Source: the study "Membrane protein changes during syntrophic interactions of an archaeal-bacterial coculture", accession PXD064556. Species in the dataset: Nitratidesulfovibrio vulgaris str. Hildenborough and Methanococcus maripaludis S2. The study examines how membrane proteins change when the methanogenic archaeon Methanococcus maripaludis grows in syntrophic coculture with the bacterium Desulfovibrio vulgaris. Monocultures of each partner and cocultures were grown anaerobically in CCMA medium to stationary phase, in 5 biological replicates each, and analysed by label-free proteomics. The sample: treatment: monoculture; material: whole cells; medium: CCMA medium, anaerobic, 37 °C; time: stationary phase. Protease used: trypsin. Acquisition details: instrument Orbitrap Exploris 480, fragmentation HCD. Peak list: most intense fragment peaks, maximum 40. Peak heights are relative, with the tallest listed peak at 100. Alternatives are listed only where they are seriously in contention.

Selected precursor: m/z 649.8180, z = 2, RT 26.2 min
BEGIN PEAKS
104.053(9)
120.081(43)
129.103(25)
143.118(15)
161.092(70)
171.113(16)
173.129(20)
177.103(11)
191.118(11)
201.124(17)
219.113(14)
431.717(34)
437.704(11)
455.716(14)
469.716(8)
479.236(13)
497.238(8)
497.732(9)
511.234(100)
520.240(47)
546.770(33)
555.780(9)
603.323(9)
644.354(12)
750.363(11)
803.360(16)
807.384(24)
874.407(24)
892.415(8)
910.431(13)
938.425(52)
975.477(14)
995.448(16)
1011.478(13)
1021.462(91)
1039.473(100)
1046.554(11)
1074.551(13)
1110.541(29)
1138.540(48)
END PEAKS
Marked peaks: 1039.473 [b9], 511.234 [b9-H2O^2+], 1021.462 [b9-H2O], 161.092 [y2], 938.425 [b8], 1138.540 [b10], 520.240 [b9^2+], 120.081 [imm F], 1110.541 [a10], 807.384 [b7], 173.129 [int. TV-CO], 201.124 [int. TV], 171.113 [int. VA], 143.118 [int. VA-CO], 219.113 [b2], 975.477 [b9-CH4SO], 1011.478 [a9], 910.431 [a8], 191.118 [a2], 750.363 [b6], 104.053 [imm M], 603.323 [b5], 469.716 [b8^2+]
Sequences that fit:
- FAIRDM[+15.9949]GMTVAA | very strong
Modifications: oxidation on M6 | Calculated mass: 1297.6159 Da | Precursor error: +4.3 ppm | Intensity explained: 75% | Backbone bonds with an ion: 7 of 11 | From protein: Elongation factor 1-alpha (tuf, Q6LXI1) | Position in protein: 406-417 | Specificity: one end was not made by the enzyme | Residues whose order the peaks leave open: F1-A2, I3-D5